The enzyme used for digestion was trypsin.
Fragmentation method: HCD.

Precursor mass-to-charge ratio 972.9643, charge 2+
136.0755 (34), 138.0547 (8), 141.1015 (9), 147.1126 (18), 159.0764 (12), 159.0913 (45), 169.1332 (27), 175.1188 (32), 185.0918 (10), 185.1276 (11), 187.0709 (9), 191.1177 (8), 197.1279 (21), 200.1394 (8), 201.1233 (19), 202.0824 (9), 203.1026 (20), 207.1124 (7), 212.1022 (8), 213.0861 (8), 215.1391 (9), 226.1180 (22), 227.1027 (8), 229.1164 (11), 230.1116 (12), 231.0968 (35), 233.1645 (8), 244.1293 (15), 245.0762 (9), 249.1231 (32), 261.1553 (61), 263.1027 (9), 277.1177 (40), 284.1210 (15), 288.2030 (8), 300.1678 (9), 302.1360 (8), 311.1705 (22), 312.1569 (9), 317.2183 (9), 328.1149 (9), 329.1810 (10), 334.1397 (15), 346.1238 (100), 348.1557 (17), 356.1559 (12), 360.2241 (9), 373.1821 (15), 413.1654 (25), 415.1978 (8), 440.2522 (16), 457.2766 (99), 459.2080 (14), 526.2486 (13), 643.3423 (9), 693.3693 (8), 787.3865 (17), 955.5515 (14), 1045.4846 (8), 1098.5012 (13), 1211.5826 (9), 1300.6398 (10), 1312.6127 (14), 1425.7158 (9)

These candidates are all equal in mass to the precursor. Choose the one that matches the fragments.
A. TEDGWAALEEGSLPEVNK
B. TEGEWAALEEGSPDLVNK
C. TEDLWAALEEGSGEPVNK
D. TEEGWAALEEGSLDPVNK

Candidate C. Matches (b and y ions) = 6 for A, 4 for B, 11 for C and 5 for D.

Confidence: near certain, 99%
Assigned peaks:
346.1238	b3
457.2766	y4
261.1553	y2
159.0913	Imm-W
231.0968	b2
169.1332	int. PV-CO
311.1705	int. PVN
197.1279	int. PV
203.1026	a2
201.1233	int. DL-CO
147.1126	y1
787.3865	y8
440.2522	y4-NH3
244.1293	y2-NH3
459.2080	b4
159.0764	int. EG-CO
229.1164	int. DL
185.1276	int. AL
1300.6398	y13
245.0762	int. ED
300.1678	int. LW
328.1149	b3-H2O
360.2241	y3
202.0824	int. GSG
643.3423	y6
1211.5826	y12-H2O
187.0709	int. EG
213.0861	b2-H2O
415.1978	int. DLW
1045.4846	y10
227.1027	int. EP